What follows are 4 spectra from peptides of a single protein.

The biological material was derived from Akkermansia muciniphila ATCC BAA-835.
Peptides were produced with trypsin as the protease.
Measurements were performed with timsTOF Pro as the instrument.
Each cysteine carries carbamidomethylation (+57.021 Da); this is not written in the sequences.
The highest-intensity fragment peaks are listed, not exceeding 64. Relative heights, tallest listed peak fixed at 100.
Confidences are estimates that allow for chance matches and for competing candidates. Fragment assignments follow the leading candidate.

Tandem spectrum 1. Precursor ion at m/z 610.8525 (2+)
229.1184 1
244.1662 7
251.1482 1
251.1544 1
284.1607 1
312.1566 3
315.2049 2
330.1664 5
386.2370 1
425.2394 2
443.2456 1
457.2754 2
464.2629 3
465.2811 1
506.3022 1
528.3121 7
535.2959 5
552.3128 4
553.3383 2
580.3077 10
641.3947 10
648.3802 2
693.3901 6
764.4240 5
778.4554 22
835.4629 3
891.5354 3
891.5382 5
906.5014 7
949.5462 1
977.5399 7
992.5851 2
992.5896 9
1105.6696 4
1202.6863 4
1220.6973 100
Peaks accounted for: 244.1662: y2, 315.2049: y3, 386.2370: y4, 457.2754: y5, 528.3121: y6, 641.3947: y7, 778.4554: y8, 891.5382: y9, 992.5896: y10, 1105.6696: y11, 553.3383: y11 2+, 229.1184: b2, 330.1664: b3, 443.2456: b4, 580.3077: b5, 693.3901: b6, 764.4240: b7, 835.4629: b8, 906.5014: b9, 977.5399: b10, 312.1566: b3-H2O, 425.2394: b4-H2O, 552.3128: a5, 949.5462: a10, 1220.6973: p, 251.1482: internal-LH, 465.2811: internal-LTLH
Candidate: DLTLHIAAAAPK (high)

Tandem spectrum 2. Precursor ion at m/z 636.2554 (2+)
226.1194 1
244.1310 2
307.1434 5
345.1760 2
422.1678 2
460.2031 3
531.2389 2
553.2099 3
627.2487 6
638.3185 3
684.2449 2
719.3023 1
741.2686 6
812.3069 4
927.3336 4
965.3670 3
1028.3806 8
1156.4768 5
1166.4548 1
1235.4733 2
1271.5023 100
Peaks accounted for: 307.1434: y2, 422.1678: y3, 553.2099: y4, 684.2449: y5, 741.2686: y6, 812.3069: y7, 927.3336: y8, 1028.3806: y9, 1156.4768: y10, 244.1310: b2, 345.1760: b3, 460.2031: b4, 531.2389: b5, 719.3023: b7, 965.3670: b9, 226.1194: b2-H2O, 627.2487: p-H2O 2+, 1271.5023: p
Candidate: DKTDAGMMDCK (high)

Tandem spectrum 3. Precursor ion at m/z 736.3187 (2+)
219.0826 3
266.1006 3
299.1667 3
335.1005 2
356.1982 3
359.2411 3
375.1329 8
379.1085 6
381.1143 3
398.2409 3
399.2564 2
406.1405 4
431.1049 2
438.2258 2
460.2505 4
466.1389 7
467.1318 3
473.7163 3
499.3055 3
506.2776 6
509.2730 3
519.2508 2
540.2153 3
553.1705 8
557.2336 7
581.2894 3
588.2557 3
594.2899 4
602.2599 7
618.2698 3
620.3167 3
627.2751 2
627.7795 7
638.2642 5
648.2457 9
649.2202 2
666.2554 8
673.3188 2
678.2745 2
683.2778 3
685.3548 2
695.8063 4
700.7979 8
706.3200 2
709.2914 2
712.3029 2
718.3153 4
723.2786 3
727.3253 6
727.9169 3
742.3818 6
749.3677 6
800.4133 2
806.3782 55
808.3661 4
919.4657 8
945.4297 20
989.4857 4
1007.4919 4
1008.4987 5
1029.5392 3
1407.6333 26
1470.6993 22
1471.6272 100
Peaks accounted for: 359.2411: y3, 506.2776: y4, 620.3167: y5, 749.3677: y6, 806.3782: y7, 919.4657: y8, 627.2751: y11 2+, 700.7979: y12 2+, 219.0826: b2, 379.1085: b3, 466.1389: b4, 553.1705: b5, 666.2554: b6, 723.2786: b7, 742.3818: y7-CH4SO, 989.4857: y9-NH3, 618.2698: y11-H2O 2+, 602.2599: b6-CH4SO, 648.2457: b6-H2O, 638.2642: a6, 727.3253: p-H2O 2+, 1471.6272: p, 335.1005: internal-CSS
Candidate: AM(+15.99)CSSIGENM(+15.99)ALR (high)

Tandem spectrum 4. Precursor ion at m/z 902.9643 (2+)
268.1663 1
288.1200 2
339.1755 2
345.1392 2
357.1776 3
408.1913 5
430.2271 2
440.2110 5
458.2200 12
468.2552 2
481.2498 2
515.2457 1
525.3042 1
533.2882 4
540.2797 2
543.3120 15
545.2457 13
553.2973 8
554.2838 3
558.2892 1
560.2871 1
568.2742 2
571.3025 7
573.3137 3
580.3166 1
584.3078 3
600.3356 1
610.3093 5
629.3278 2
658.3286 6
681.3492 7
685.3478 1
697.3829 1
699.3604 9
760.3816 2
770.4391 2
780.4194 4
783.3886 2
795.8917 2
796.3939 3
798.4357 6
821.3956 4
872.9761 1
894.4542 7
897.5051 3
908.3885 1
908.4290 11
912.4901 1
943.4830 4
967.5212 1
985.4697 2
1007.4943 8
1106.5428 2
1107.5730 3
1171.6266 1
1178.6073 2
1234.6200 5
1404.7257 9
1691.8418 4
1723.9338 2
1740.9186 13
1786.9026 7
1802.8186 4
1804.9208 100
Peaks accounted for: 408.1913: y4, 545.2457: y5, 658.3286: y6, 821.3956: y7, 908.4290: y8, 1007.4943: y9, 1234.6200: y12, 1404.7257: y14, 760.3816: y15 2+, 795.8917: y16 2+, 1691.8418: y17, 458.2200: b5, 571.3025: b6, 699.3604: b8, 798.4357: b9, 897.5051: b10, 481.2498: y5-CH4SO, 268.1663: b3-H2O, 440.2110: b5-H2O, 553.2973: b6-H2O, 610.3093: b7-H2O, 681.3492: b8-H2O, 780.4194: b9-H2O, 430.2271: a5, 543.3120: a6, 770.4391: a9, 894.4542: p-NH3 2+, 1804.9208: p, 288.1200: internal-TAD, 345.1392: internal-TADG, 357.1776: internal-ADGI, 796.3939: y16 2+ isotope
Candidate: LTADGIGAVVSYIHM(+15.99)GGK (high)

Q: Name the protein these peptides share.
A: Elongation factor Ts (tsf, B2UPX5).

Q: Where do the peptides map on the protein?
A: DKTDAGMMDCK (14-24), AMCSSIGENMALR (129-141), LTADGIGAVVSYIHMGGK (146-163), DLTLHIAAAAPK (189-200).

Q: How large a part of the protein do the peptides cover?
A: 54 of the 292 residues, or 18%.